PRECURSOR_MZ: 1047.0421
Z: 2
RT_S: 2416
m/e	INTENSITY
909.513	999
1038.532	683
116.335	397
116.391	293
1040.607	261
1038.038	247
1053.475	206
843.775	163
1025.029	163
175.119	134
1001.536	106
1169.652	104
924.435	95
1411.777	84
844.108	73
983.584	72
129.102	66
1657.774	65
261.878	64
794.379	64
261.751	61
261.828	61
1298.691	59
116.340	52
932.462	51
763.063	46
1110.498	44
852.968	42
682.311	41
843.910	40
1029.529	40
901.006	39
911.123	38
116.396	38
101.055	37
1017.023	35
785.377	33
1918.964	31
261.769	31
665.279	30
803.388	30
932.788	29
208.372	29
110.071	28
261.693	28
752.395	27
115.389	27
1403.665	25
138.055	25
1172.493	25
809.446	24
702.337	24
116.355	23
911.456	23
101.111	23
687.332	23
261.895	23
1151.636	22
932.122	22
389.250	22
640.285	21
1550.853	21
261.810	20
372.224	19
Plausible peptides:
- C(cam)DLHRLEEGPPVTTVLTR (0.99)
Mods: carbamidomethylation on C1
Elemental formula: C89H149N27O29S
Calculated mass: 2092.0735 Da
Protein: Pyruvate dehydrogenase E1 component subunit alpha, somatic form, mitochondrial (PDHA1, P08559)
Measured neutral mass: 2092.070 Da
Order not shown by the fragments: C1-D2, H4-R5, P10-V12, L16-T17
Labelled peaks:
y1+ 175.119
y3+ 389.250
y9+ 983.584
y10+ 1040.607
y11+ 1169.652
y12+ 1298.691
y13+ 1411.777
y15++ 852.968
y16++ 909.513
b5+ 682.311
b7+ 924.435
b8+ 1053.475
b9+ 1110.498
b12+ 1403.665
b12++ 702.337
b14++ 803.388
b17+ 1918.964
y3-NH3+ 372.224
y11-H2O+ 1151.636
y14-NH3+ 1550.853
y16-NH3++ 901.006
b5-NH3+ 665.279
b14-H2O++ 794.379
b15-H2O++ 843.910
p-H2O++ 1038.038
p-NH3++ 1038.532
Imm-H 110.071

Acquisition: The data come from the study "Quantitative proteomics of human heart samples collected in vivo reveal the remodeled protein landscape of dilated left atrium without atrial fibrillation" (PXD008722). The sample comes from Homo sapiens. The sample: material: right atrium biopsy; clinical group: mitral valve regurgitation; fraction: 2. Digest: trypsin. Recorded with HCD fragmentation (instrument: Q Exactive).